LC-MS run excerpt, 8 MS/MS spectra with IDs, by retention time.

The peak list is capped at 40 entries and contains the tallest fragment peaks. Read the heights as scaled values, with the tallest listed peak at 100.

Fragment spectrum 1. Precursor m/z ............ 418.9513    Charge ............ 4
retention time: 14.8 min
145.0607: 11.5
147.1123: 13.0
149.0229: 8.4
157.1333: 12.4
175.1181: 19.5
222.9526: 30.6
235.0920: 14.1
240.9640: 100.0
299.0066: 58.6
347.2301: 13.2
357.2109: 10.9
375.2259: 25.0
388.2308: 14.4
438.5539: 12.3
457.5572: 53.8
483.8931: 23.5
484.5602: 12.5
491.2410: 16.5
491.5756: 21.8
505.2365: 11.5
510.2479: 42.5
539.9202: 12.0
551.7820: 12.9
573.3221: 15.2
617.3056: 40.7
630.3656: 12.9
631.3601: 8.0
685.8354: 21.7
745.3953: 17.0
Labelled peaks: 175.1181 [y(1) +R], 388.2308 [y(3) +NV], 630.3656 [y(4) +K[+114.0429]], 745.3953 [y(5) +D], 551.7820 [y(8)(2+) +NDK], 617.3056 [y(9)(2+) +M], 685.8354 [y(10)(2+) +H], 457.5572 [y(10)(3+)], 491.2410 [y(11)(3+) +T], 510.2479 [y(12)(3+) +G], 145.0607 [b(2) +GS], 491.5756 [y(11)(3+) isotope]
Best match: GSGTHMNDKDK[+114.0429]NVR (probable)
Precursor mass error: +0.8 ppm
Bonds covered: 9 of 13

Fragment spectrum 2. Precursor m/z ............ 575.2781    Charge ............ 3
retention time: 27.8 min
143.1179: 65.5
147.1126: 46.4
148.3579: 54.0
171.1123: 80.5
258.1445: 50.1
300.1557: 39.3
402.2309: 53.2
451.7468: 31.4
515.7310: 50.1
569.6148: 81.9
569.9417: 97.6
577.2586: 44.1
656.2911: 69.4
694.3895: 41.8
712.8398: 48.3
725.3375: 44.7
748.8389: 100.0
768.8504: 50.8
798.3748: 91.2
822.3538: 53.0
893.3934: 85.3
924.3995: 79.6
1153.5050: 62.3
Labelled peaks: 147.1126 [y(1) +K], 924.3995 [y(6)], 1153.5050 [y(8) +TQ], 577.2586 [y(8)(2+)], 656.2911 [y(10)(2+) +SA], 712.8398 [y(11)(2+) +L], 171.1123 [b(2) +VA], 300.1557 [b(3) +E], 143.1179 [a(2)]
Best match: VAELSATQC[+57.0215]C[+57.0215]K[+114.0429]NTK (probable)
Precursor mass error: +5.5 ppm
Bonds covered: 6 of 13

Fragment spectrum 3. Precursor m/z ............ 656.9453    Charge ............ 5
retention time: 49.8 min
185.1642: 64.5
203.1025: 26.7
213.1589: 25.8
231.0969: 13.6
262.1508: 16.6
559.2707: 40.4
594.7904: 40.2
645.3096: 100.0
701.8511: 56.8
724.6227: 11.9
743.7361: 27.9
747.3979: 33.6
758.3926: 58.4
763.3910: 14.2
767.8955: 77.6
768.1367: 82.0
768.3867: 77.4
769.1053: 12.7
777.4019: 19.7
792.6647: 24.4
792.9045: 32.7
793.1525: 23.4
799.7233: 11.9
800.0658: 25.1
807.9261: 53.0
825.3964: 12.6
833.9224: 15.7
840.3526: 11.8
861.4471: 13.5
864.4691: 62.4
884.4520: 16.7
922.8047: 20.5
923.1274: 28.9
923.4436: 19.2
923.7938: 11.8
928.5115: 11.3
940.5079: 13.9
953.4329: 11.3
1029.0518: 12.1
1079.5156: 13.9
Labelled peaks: 262.1508 [y(2) +SR], 559.2707 [y(10)(2+)], 594.7904 [y(11)(2+) +A], 645.3096 [y(12)(2+) +T], 701.8511 [y(13)(2+) +I], 758.3926 [y(14)(2+) +I], 807.9261 [y(15)(2+) +V], 864.4691 [y(16)(2+) +L], 928.5115 [y(17)(2+) +K], 1029.0518 [y(19)(2+) +NS], 743.7361 [y(21)(3+) +TA], 884.4520 [y(24)(3+) +YC[+57.0215]V], 213.1589 [b(2) +IV], 953.4329 [b(8)], 833.9224 [b(15)(2+)], 185.1642 [a(2)]
Best match: IVSSKDYC[+57.0215]VTANSKLVIITAGARQQEGESR (secure)
Precursor mass error: +0.6 ppm
Bonds covered: 14 of 29

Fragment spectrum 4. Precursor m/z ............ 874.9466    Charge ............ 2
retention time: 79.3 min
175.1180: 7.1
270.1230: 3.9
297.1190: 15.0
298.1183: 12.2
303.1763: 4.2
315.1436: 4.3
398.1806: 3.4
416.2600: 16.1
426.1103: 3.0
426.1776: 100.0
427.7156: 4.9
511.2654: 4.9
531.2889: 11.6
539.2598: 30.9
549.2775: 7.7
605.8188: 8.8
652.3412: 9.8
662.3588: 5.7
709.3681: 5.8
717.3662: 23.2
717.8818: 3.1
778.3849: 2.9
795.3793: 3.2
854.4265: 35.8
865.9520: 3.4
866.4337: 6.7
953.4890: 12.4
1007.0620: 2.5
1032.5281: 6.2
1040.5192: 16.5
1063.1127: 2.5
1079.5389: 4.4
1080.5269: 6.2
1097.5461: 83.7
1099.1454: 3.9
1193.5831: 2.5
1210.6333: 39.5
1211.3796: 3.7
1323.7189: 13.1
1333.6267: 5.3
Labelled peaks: 175.1180 [y(1) +R], 303.1763 [y(2) +Q], 416.2600 [y(3) +L], 531.2889 [y(4) +D], 717.3662 [y(5) +W], 854.4265 [y(6) +H], 953.4890 [y(7) +V], 1040.5192 [y(8) +S], 1097.5461 [y(9) +G], 549.2775 [y(9)(2+)], 1210.6333 [y(10) +L], 605.8188 [y(10)(2+)], 1323.7189 [y(11) +L], 662.3588 [y(11)(2+)], 298.1183 [b(2) +[-17.0265]-QW], 426.1776 [b(3) +Q], 539.2598 [b(4) +L], 652.3412 [b(5) +L], 709.3681 [b(6) +G], 1032.5281 [b(9) +SVH], 1333.6267 [b(11) +WD], 1079.5389 [y(9)-H2O], 1080.5269 [y(9)-NH3], 717.8818 [y(12)-NH3(2+)], 778.3849 [b(7)-H2O], 270.1230 [a(2)], 398.1806 [a(3)], 511.2654 [a(4)], 865.9520 [precursor-H2O(2+)], 866.4337 [precursor-NH3(2+)], 315.1436 [WQ internal]
Best match: [-17.0265]-QWQLLGSVHWDLQR (secure)
Precursor mass error: -0.5 ppm
Bonds covered: 12 of 13

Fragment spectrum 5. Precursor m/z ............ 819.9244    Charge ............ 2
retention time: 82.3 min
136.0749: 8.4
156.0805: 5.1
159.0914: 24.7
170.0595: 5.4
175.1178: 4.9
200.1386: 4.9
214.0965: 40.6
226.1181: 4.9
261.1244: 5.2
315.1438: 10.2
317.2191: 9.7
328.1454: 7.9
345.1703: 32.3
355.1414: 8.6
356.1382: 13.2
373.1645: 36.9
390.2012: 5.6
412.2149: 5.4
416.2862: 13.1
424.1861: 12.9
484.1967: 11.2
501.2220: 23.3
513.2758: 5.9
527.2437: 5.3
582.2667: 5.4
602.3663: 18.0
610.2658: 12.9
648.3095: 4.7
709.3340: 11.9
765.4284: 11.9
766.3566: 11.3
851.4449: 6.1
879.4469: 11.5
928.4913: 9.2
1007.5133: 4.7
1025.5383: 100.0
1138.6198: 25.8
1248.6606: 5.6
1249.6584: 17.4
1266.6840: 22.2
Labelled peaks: 317.2191 [y(3) +GIK], 416.2862 [y(4) +V], 602.3663 [y(5) +W], 765.4284 [y(6) +Y], 928.4913 [y(7) +Y], 1025.5383 [y(8) +P], 513.2758 [y(8)(2+)], 1138.6198 [y(9) +L], 1266.6840 [y(10) +Q], 373.1645 [b(2) +WW], 501.2220 [b(3) +Q], 1249.6584 [y(10)-NH3], 484.1967 [b(3)-NH3], 345.1703 [a(2)], 261.1244 [PY internal], 315.1438 [WQ internal], 424.1861 [PYY internal], 610.2658 [PYYW internal], 709.3340 [PYYWV internal], 766.3566 [PYYWVG internal], 136.0749 [immonium Y], 159.0914 [immonium W]
Best match: WWQLPYYWVGIK (secure)
Precursor mass error: -3.2 ppm
Bonds covered: 8 of 11

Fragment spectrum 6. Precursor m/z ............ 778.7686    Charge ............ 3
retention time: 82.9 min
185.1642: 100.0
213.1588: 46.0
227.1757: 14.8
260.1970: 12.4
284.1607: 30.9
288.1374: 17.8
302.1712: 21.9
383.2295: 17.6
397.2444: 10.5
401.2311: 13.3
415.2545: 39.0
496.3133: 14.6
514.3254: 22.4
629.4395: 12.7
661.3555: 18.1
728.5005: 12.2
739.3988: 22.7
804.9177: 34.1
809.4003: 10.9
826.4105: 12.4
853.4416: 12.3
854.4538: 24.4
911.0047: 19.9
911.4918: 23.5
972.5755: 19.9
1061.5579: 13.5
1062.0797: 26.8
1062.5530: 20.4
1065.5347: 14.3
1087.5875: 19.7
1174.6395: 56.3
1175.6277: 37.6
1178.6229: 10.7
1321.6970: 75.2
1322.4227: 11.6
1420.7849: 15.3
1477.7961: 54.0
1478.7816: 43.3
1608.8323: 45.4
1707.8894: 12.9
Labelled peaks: 260.1970 [y(2) +LK], 629.4395 [y(5) +KQI], 728.5005 [y(6) +V], 972.5755 [y(8) +ED], 1087.5875 [y(9) +D], 1174.6395 [y(10) +S], 1321.6970 [y(11) +F], 661.3555 [y(11)(2+)], 1420.7849 [y(12) +V], 1477.7961 [y(13) +G], 739.3988 [y(13)(2+)], 1608.8323 [y(14) +M], 804.9177 [y(14)(2+)], 1707.8894 [y(15) +V], 854.4538 [y(15)(2+)], 911.0047 [y(16)(2+) +L], 1061.5579 [y(19)(2+) +STL], 213.1588 [b(2) +LV], 514.3254 [b(5) +STL], 383.2295 [b(4)-H2O], 496.3133 [b(5)-H2O], 185.1642 [a(2)], 227.1757 [LL internal], 284.1607 [STL-H2O internal], 288.1374 [VMG internal], 302.1712 [STL internal], 415.2545 [STLL internal]
Best match: LVSTLLVMGVFSDEDVKQILK (secure)
Precursor mass error: -3.3 ppm
Bonds covered: 13 of 20

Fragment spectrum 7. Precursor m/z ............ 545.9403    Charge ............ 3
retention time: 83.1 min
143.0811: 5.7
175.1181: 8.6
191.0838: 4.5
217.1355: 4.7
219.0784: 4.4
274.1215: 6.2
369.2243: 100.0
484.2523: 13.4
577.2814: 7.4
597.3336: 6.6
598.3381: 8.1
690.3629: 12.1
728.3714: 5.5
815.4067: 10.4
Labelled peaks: 175.1181 [y(1) +R], 369.2243 [y(3) +PP], 484.2523 [y(4) +D], 597.3336 [y(5) +I], 728.3714 [y(6) +M], 815.4067 [y(7) +S], 274.1215 [b(2) +LC[+57.0215]], 577.2814 [b(5) +FVG], 690.3629 [b(6) +L], 191.0838 [MS-CO internal], 219.0784 [MS internal]
Best match: LC[+57.0215]FVGLMSMIDPPR (secure)
Precursor mass error: +0.5 ppm
Bonds covered: 9 of 13

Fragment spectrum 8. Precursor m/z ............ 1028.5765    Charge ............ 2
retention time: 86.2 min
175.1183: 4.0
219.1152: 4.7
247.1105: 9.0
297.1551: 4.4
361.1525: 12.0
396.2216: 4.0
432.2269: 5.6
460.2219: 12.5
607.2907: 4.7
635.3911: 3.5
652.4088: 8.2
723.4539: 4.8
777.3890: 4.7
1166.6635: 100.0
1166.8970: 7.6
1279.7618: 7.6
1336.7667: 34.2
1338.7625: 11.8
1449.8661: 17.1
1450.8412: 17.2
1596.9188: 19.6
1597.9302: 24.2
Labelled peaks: 175.1183 [y(1) +R], 652.4088 [y(6)], 723.4539 [y(7) +A], 1166.6635 [y(11)], 1279.7618 [y(12) +I], 1336.7667 [y(13) +G], 1449.8661 [y(14) +L], 1596.9188 [y(15) +F], 247.1105 [b(2) +M[+15.9949]V], 361.1525 [b(3) +N], 460.2219 [b(4) +V], 607.2907 [b(5) +F], 777.3890 [b(7) +LG], 635.3911 [y(6)-NH3], 297.1551 [b(3)-CH4SO], 396.2216 [b(4)-CH4SO], 219.1152 [a(2)], 432.2269 [a(4)], 1597.9302 [y(15) isotope]
Best match: M[+15.9949]VNVFLGIPFAQAPLGPLR (secure)
Precursor mass error: +2.2 ppm
Bonds covered: 10 of 18

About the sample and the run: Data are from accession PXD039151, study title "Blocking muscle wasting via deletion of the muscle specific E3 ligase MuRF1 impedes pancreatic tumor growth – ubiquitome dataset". Sample organism: Mus musculus. The study asks whether the muscle-specific E3 ubiquitin ligase MuRF1 is required for muscle wasting caused by pancreatic cancer. Wild-type and MuRF1 knockout mice received orthotopic KPC pancreatic tumor cells or saline (sham), and tibialis anterior muscles were collected over tumor progression. This dataset covers the ubiquitinome, measured on pooled muscle samples per group. Tibialis anterior muscles pooled per group (3-6 mice), proteins extracted and trypsin digested, diGly (K-ε-GG) peptides enriched with the PTMScan Ubiquitin Remnant Motif kit, LC-MS/MS on Orbitrap Fusion Lumos. The protease here was trypsin. Acquired on Orbitrap Fusion Lumos with HCD.